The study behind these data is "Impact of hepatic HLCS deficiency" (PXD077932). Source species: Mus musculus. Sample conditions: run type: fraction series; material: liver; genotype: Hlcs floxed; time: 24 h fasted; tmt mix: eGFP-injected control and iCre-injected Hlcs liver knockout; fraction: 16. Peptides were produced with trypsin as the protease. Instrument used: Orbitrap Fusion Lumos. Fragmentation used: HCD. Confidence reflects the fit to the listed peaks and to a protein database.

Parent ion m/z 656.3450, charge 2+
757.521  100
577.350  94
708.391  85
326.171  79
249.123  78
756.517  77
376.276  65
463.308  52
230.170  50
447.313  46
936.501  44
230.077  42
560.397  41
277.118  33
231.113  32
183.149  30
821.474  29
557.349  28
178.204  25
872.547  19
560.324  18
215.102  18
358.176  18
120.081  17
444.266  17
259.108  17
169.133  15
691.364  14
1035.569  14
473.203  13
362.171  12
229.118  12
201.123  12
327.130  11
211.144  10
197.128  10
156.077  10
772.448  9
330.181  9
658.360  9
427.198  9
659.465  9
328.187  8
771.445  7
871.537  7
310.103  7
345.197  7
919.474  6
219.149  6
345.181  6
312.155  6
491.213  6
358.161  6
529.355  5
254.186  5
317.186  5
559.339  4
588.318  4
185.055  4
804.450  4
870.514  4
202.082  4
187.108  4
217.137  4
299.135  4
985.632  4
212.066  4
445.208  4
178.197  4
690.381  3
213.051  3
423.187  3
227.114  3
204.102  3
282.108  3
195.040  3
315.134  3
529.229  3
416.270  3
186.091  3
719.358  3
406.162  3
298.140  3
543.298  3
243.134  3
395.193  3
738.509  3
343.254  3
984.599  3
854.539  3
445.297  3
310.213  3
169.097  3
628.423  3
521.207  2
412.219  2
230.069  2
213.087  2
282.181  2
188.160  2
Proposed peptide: EFVDLMNSK(+229.16)
Chance of being right: 0.99
Molecular formula: C55[13C]4H95N12[15N]O18S
Error: +0.9 ppm
Backbone bonds with an ion: 7 of 8
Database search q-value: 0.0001
Measured neutral mass: 1310.675 Da
Peak assignments: 577.350: y3, 708.391: y4, 249.123: a2, 376.276: y1, 463.308: y2, 230.170: cleaved tag, 936.501: y6, 277.118: b2, 821.474: y5, 560.324: y3-NH3, 358.176: b3-H2O, 120.081: immonium F, 259.108: b2-H2O, 691.364: y4-NH3, 1035.569: y7, 473.203: b4-H2O, 362.171: internal-FVD, 328.187: internal-VDL, 919.474: y6-NH3, 491.213: b4, 559.339: y3-H2O, 804.450: y5-NH3, 690.381: y4-H2O, 445.297: y2-H2O